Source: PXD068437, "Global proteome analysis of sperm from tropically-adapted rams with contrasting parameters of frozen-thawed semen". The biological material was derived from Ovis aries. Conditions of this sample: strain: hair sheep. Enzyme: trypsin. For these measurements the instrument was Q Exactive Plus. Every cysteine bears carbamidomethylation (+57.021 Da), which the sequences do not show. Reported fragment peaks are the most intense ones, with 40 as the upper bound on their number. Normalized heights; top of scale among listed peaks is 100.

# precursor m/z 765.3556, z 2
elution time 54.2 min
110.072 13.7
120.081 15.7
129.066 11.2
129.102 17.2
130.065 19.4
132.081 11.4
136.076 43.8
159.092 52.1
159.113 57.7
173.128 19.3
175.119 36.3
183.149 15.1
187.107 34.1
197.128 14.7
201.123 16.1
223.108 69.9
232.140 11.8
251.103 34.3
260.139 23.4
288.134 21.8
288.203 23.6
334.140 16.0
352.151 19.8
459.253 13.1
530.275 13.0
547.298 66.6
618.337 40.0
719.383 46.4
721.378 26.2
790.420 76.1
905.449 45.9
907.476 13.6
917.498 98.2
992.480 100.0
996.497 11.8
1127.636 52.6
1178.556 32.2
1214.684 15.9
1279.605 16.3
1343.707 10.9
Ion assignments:
175.119	y(1)
232.140	y(2)
547.298	y(5)
618.337	y(6)
719.383	y(7)
790.420	y(8)
905.449	y(9)
992.480	y(10)
1178.556	y(11)
1279.605	y(12)
251.103	b(2)
352.151	b(3)
530.275	y(5)-NH3
334.140	b(3)-H2O
223.108	a(2)
129.066	internal AG
260.139	internal TW-CO
288.134	internal TW
120.081	immonium F
136.076	immonium Y
159.092	immonium W
Rank 1: SYTWSDATAPFAGR
How sure: confident
Modified residues: none
Elemental formula: C69H96N18O22
Monoisotopic mass: 1528.6947 Da
Precursor error: +1.3 ppm
Matched intensity: 62%
Bonds covered: 10 of 13
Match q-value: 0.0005
Precursor neutral mass: 1528.697 Da
Residues the ladder does not order: S1-Y2, P10-A12